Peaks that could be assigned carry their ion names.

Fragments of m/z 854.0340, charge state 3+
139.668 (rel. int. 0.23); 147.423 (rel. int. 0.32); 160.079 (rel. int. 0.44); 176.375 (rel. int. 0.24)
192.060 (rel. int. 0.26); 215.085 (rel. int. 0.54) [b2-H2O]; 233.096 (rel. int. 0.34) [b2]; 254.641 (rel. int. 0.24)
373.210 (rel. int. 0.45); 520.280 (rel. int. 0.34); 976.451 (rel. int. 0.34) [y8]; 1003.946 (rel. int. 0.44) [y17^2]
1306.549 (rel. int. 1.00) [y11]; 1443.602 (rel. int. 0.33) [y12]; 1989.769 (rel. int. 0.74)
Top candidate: MTASYSEISFHSDQGQTEEQER
Confidence: 0.60
Could also be: other (0.40)
Precursor neutral mass: 2559.080 Da

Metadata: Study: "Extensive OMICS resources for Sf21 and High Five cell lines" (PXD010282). Species listed for the study: Spodoptera frugiperda and Trichoplusia ni. Proteogenomic resource study building genome assemblies and gene predictions for the insect cell lines Sf21 (Spodoptera frugiperda) and High Five (Trichoplusia ni). Deep proteomes of each cell line were acquired to validate predicted genes; there is no experimental treatment. Sample conditions: strain: High Five; material: cells; extract: tryptic peptides, high pH reversed-phase prefractionated; method: MaxQuant Andromeda peak list, HCD FTMS. The digestion used trypsin. Processing: isotope clusters collapsed and converted to charge 1; other peaks left as measured.